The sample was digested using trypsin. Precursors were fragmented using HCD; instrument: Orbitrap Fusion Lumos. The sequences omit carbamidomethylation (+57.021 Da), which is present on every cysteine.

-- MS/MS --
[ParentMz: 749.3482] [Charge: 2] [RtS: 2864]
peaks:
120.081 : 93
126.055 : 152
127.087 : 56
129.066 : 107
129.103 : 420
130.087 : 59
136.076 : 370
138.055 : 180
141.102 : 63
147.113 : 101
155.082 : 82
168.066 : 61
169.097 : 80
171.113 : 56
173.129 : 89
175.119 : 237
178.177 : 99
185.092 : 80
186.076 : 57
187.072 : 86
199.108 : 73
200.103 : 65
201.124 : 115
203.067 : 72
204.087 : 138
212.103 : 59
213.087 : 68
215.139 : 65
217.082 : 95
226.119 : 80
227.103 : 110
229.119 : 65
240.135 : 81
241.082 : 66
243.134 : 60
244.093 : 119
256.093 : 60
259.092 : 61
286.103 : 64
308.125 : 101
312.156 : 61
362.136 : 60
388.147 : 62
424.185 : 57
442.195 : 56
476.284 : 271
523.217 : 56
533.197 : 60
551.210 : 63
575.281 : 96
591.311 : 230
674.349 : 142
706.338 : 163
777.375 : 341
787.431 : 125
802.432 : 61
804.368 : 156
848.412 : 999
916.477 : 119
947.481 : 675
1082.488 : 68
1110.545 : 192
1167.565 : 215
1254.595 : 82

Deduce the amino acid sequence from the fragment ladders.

Given a precursor m/z of 749.3482 and a charge of 2+, the neutral mass equals 1496.682 Da.

Take water plus a proton (19.018) as the start and read the y series from the C-terminus:
y1 175.119: +156.101 = R
y(n) 476.284: +301.165 = a gap, left open
y(n) 591.311: +115.027 = D
y(n) 706.338: +115.027 = D
y(n) 777.375: +71.037 = A
y(n) 848.412: +71.037 = A
y(n) 947.481: +99.069 = V
y(n) 1110.545: +163.064 = Y
y(n) 1167.565: +57.020 = G
y(n) 1254.595: +87.030 = S
Subtracting the last y ion from MH+: 243.09 = a gap that fits D + Q, or E + N, or G + W (order open)

From the N-terminus, the b series, with one proton (1.007) as its origin:
b(n) 129.066: +128.059 = a gap that fits Q, or A + G (order open)
b(n) 244.093: +115.027 = D
b(n) 388.147: +144.054 = a gap that fits G + S (order open)
b(n) 551.210: +163.063 = Y

Result: {128.059}DSGYVAADD{301.165}R, incomplete where a mass is shown.

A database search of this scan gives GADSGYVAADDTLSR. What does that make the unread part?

- GA: calculated 128.059, observed 128.059
- TLS: calculated 301.164, observed 301.165
Calculated mass 1496.674 Da; observed 1496.682 Da.

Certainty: near certain, 99%
Peak assignments:
129.066 b2
136.076 immonium Y
171.113 int(VA)
173.129 int(LS-CO)
175.119 y1
187.072 int(AD)
201.124 int(LS)
203.067 int(DS)
215.139 int(TL)
217.082 int(DT)
244.093 b3
308.125 int(SGY)
388.147 b5
476.284 y4
523.217 a6
533.197 b6-H2O
551.210 b6
575.281 y11-H2O^2
591.311 y5
706.338 y6
777.375 y7
848.412 y8
947.481 y9
1110.545 y10
1167.565 y11
1254.595 y12